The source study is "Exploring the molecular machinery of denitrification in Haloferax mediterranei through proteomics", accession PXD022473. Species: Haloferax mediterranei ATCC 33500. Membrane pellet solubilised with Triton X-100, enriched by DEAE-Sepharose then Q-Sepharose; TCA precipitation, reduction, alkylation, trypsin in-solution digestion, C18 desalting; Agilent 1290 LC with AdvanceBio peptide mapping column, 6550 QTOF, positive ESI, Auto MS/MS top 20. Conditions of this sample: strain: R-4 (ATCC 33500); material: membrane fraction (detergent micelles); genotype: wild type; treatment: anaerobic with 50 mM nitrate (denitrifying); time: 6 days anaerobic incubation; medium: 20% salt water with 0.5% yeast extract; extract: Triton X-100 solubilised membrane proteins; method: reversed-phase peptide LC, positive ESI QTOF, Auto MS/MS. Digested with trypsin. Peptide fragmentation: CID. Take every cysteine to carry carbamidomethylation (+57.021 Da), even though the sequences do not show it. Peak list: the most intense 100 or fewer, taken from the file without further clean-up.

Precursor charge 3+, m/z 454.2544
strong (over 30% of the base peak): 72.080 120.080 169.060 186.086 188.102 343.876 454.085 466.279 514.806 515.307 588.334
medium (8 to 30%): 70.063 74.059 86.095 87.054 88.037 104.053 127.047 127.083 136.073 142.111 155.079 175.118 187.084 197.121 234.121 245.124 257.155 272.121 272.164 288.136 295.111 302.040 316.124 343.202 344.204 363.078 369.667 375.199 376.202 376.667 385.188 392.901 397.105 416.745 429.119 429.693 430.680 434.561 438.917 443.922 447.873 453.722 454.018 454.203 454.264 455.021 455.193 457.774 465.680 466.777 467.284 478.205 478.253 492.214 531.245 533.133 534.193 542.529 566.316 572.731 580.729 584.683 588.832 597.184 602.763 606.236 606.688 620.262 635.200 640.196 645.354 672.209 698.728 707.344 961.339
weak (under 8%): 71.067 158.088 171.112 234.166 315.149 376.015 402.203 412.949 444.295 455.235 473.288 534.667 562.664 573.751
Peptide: ANFPVFGSIRPR [99%]
Modifications: none | Chemical formula: C63H97N19O15 | Theoretical neutral mass: 1359.7412 Da | Precursor mass error: +0.2 ppm | Intensity explained: 39% | Bonds covered: 7 of 11 | Species: Haloferax mediterranei
What each peak is: 70.063 (imm(P)), 72.080 (imm(V)), 86.095 (imm(L/I)), 87.054 (imm(N)), 120.080 (imm(F)), 169.060 (b2-NH3), 175.118 (y1), 186.086 (b2), 315.149 (b3-H2O), 316.124 (b3-NH3), 343.202 (y6^2+), 416.745 (y7^2+), 466.279 (y8^2+), 466.777 (y8^2+ 13C), 467.284 (y8^2+ 13C2), 514.806 (y9^2+), 515.307 (y9^2+ 13C), 588.334 (y10^2+), 588.832 (y10^2+ 13C), 645.354 (y11^2+)